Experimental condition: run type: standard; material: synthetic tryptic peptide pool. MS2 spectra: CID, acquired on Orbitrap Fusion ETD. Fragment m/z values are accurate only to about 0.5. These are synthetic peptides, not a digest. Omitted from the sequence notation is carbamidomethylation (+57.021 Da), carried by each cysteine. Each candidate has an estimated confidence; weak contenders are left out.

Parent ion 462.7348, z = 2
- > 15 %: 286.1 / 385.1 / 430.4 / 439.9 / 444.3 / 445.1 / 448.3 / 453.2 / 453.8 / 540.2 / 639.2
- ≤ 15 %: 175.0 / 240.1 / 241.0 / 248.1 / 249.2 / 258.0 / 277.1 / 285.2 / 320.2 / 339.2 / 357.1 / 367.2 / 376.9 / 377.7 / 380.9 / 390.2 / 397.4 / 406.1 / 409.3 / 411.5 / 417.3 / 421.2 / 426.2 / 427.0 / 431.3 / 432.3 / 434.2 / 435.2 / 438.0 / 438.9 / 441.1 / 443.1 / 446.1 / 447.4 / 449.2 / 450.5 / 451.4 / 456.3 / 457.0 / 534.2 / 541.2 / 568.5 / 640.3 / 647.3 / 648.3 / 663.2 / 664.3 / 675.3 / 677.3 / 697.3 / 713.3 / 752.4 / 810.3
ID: DGIVYETK
Conf.: fairly high
Alternative assignments: none in contention
Monoisotopic mass: 923.4600 Da
Share of listed intensity explained: 42%
Precursor neutral mass: 923.455 Da
Peptide ends: one end was not made by the enzyme
Order not fixed by the main ion series: D1-G2, Y5-E6, T7-K8
Fragment matches:
- 453.8: precursor-18^2+
- 639.2: y5
- 540.2: y4
- 385.1: b4
- 286.1: b3
- 376.9: y6^2+
- 640.3: y5 M+1
- 541.2: y4 M+1
- 258.0: a3
- 367.2: b4-18
- 248.1: y2
- 752.4: y6
- 677.3: b6